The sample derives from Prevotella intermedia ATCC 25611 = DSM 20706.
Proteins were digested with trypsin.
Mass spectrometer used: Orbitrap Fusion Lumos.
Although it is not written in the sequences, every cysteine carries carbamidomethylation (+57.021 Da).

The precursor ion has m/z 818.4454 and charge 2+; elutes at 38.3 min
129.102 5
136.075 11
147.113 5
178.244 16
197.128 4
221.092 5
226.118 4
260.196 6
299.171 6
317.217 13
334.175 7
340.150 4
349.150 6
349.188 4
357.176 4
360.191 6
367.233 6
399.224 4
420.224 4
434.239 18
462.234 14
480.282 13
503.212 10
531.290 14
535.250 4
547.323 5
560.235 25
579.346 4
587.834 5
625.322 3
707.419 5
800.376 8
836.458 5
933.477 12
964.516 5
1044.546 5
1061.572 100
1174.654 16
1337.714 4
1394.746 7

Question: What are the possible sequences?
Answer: AGIGYLPQEASVFRK (0.99)

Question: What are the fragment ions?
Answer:
y9	1061.57
a5	434.24
y10	1174.65
b5	462.23
y9++	531.29
imm(Y)	136.08
int(IGY)	334.18
y12	1394.75
b4	299.17
y1	147.11
y6	707.42
y10++	587.83
y9-NH3	1044.55
y7	836.46
int(GY)	221.09
y1-H2O	129.10
y8	964.52
int(PQ)	226.12
y11	1337.71

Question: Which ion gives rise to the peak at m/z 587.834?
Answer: The ion observed at m/z 587.834 is y10++. It represents the last 10 residues (LPQEASVFRK), charge 2+.

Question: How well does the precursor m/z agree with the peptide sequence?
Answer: The m/z should be 818.4463 in theory, so the error is -1.1 ppm.

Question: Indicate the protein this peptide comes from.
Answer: LPS export ABC transporter ATP-binding protein (lptB, A0A2G9IGD7), residues 93 to 107; it is shared, with other genes numbering 1.